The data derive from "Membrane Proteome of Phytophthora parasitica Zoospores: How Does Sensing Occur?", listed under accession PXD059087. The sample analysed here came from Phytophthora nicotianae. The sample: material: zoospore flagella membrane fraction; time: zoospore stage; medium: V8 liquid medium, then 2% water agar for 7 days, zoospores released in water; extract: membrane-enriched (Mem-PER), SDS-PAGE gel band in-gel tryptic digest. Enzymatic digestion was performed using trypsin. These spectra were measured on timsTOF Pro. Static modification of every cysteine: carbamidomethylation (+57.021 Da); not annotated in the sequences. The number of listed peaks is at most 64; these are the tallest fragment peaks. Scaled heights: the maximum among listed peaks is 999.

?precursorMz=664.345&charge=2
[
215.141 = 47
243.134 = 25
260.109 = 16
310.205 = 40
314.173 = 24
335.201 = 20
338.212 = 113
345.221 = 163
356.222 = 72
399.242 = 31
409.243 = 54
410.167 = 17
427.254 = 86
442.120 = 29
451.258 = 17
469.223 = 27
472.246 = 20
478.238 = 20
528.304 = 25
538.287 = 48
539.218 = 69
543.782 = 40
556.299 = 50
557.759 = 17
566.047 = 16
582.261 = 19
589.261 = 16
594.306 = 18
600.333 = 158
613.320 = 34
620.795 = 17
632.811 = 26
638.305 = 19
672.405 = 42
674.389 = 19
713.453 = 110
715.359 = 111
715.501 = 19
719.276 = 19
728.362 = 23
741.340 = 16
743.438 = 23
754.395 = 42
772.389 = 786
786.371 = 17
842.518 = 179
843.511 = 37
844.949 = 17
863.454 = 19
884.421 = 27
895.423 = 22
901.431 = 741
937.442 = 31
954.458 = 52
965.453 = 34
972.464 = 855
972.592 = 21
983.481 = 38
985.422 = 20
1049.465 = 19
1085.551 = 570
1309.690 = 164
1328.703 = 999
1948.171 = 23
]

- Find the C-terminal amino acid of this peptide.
  Lysine, i.e. K.

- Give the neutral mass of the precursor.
  The expression (m/z − 1.00728) × 2 evaluates to 1326.675 Da.

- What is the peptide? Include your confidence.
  {"EILAEGN(deam)GPTPTK": "very strong"}

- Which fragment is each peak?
    215.141 a2+
  243.134 b2+
  314.173 LAE internal
  338.212 b3-H2O+
  356.222 b3+
  409.243 b4-H2O+
  427.254 b4+
  528.304 a5+
  538.287 b5-H2O+
  556.299 b5+
  600.333 y6+
  613.320 b6+
  715.359 y7+
  772.389 y8+
  901.431 y9+
  954.458 y10-H2O+
  965.453 b10-H2O+
  972.464 y10+
  983.481 b10+
  1085.551 y11+

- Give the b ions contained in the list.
  b2, b3, b4, b5, b6 and b10.

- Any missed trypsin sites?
  No, none.

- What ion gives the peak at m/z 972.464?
  You are looking at y10+ at m/z 972.464, which corresponds to the last 10 residues (AEGNGPTPTK), charge 1+.

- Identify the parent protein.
  peptidylprolyl isomerase (L916_09862, W2IWP3), residues 6 to 18 (shared; other genes: 4).